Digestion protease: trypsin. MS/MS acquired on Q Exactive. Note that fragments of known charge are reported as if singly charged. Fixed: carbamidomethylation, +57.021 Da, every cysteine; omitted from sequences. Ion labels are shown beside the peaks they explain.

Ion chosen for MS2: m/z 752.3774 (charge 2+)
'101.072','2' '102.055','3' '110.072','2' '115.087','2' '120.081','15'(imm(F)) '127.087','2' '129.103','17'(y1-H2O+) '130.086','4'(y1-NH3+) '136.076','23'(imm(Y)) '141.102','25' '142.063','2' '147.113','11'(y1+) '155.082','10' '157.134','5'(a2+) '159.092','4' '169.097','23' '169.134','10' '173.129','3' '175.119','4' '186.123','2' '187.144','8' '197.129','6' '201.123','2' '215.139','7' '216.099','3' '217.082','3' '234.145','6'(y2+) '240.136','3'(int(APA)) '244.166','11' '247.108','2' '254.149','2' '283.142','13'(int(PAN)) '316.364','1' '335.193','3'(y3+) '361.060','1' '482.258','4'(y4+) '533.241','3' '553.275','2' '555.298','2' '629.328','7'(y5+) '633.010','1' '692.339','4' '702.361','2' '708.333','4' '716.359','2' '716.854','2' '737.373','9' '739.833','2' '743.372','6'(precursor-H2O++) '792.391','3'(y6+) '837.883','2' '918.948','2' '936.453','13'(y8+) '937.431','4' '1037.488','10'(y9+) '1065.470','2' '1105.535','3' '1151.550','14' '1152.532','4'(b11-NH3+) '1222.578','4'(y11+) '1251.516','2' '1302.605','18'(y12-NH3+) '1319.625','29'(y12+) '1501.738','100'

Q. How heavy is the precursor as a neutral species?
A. A neutral mass of 1502.740 Da follows from (m/z − 1.00728) × 2.

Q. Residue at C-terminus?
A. That is lysine (K).

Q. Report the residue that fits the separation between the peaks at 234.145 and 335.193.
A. Peak-to-peak difference 101.048; matches threonine (T), residue mass 101.048.

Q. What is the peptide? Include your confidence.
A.
1) LAPANTGSYFFTSK (prob. 0.99)